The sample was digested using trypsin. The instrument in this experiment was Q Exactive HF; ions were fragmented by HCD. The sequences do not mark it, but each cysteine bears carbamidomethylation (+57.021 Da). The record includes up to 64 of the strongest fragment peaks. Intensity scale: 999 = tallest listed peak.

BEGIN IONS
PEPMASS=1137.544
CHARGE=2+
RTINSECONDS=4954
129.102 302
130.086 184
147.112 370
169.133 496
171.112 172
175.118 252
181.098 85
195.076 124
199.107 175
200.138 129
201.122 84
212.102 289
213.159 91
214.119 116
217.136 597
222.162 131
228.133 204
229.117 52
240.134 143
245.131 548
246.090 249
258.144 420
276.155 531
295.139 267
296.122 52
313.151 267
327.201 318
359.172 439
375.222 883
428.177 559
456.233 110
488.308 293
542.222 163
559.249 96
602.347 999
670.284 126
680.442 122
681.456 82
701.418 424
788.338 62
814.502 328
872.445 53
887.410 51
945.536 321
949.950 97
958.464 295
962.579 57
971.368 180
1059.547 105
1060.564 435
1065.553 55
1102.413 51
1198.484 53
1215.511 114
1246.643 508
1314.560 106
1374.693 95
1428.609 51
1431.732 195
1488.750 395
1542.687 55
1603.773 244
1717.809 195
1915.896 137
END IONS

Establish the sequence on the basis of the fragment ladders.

The 2+ precursor ion, m/z 1137.544, has neutral mass 2273.073 Da.

Reading the y ions from the C-terminus, with water plus a proton (19.018) as the start:
y1 147.112: +128.094 = K
y2 276.155: +129.043 = E
y3 375.222: +99.067 = V
y4 488.308: +113.086 = L/I
y5 602.347: +114.039 = N
y6 701.418: +99.071 = V
y7 814.502: +113.084 = L/I
y8 945.536: +131.034 = M
y9 1060.564: +115.028 = D
y10 1246.643: +186.079 = W
y11 1374.693: +128.050 = Q
y12 1431.732: +57.039 = G
y13 1488.750: +57.018 = G
y14 1603.773: +115.023 = D
y15 1717.809: +114.036 = N
y17 1915.896: +198.087 = a gap consistent with P + T
From the last y ion up to MH+: 358.18 = a gap of unknown composition

b series, N-terminal residue first, counted from a proton (1.007):
b2 245.131: +244.124 = a gap consistent with F + P, or L/I + M
b3 359.172: +114.041 = N
b4 456.233: +97.061 = P

From b 456.233, y 1717.809 and the neutral mass: 101.05 = T

These singly charged ions give only part of the sequence: <gap 244.124>NPTNDGGQWDMLVNLVEK. L = Leu or Ile.

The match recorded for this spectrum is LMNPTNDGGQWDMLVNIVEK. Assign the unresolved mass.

LM weighs 244.125, for the gap of 244.124.
Calculated mass 2273.082 Da; observed 2273.073 Da.

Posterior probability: 99%
Annotated peaks: 147.112 y1+ +K | 276.155 y2+ +E | 375.222 y3+ +V | 488.308 y4+ +I | 602.347 y5+ +N | 701.418 y6+ +V | 814.502 y7+ +L | 945.536 y8+ +M | 1060.564 y9+ +D | 1246.643 y10+ +W | 1374.693 y11+ +Q | 1431.732 y12+ +G | 1488.750 y13+ +G | 1603.773 y14+ +D | 1717.809 y15+ +N | 1915.896 y17+ +PT | 958.464 y17++ | 245.131 b2+ +LM | 359.172 b3+ +N | 456.233 b4+ +P | 129.102 y1-H2O+ | 130.086 y1-NH3+ | 258.144 y2-H2O+ | 949.950 y17-NH3++ | 217.136 a2+ | 171.112 int(PT-CO) | 181.098 int(PT-H2O) | 199.107 int(PT) | 200.138 int(NI-CO) | 201.122 int(VE-CO) | 212.102 int(NP) | 213.159 int(LV) | 214.119 int(VN) | 228.133 int(NI) | 229.117 int(VE) | 246.090 int(MN) | 295.139 int(NPT-H2O) | 313.151 int(NPT) | 327.201 int(LVN) | 428.177 int(PTND) | 542.222 int(PTNDGG)